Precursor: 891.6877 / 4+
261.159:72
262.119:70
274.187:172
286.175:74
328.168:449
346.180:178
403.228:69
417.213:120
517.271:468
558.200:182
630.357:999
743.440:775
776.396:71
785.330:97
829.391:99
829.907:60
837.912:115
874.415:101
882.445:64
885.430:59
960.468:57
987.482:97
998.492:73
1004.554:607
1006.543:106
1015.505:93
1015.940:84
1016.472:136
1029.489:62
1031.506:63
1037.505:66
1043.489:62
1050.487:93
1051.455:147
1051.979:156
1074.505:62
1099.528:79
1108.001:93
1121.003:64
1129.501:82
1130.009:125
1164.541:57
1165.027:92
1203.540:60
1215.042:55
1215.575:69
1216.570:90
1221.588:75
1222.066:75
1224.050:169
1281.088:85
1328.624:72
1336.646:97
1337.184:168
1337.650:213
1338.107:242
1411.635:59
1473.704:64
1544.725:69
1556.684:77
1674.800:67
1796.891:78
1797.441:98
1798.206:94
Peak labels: y(2) +VR (274.187), y(3) +E (403.228), y(4) +N (517.271), y(5) +L (630.357), y(6) +I (743.440), y(8) +NF (1004.554), y(14)++ (837.912), y(23)++ (1336.646), b(3) +MTI (346.180), b(4) +A (417.213), b(20)++ (1037.505), b(23)++ +EED (1224.050), y(12)-NH3 (1473.704), y(14)-NH3++ (829.391), b(3)-H2O (328.168), b(23)-H2O++ (1215.042), b(25)-H2O++ (1328.624), internal FI (261.159), internal NF (262.119), internal TIA (286.175), internal PSEED (558.200)
Top candidate: MTIAGTTDTPTDVTHHPIPSEEDINFILNEVR
Match confidence: good
PTMs: none
Calculated monoisotopic mass: 3562.7250 Da
Precursor error: -0.9 ppm
Intensity explained: 56%
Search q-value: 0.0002
From protein: Glycerol-3-phosphate dehydrogenase, mitochondrial (GPD2, P43304)
Protein positions: 349-380
Species: Homo sapiens
Measured neutral mass: 3562.722 Da
Order not fixed by the main ion series: M1-I3, G5-T9, P10-I18, P19-S20, E21-D23, N25-F26, V31-R32

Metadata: The sample was sourced from Homo sapiens. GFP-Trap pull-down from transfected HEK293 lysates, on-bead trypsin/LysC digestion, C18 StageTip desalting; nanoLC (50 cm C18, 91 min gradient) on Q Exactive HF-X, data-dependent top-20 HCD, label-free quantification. Sample details: strain: HEK293; material: cell lysate; extract: GFP-Trap affinity pull-down. The proteins had been digested by trypsin. Instrument and fragmentation method: Q Exactive HF-X, HCD.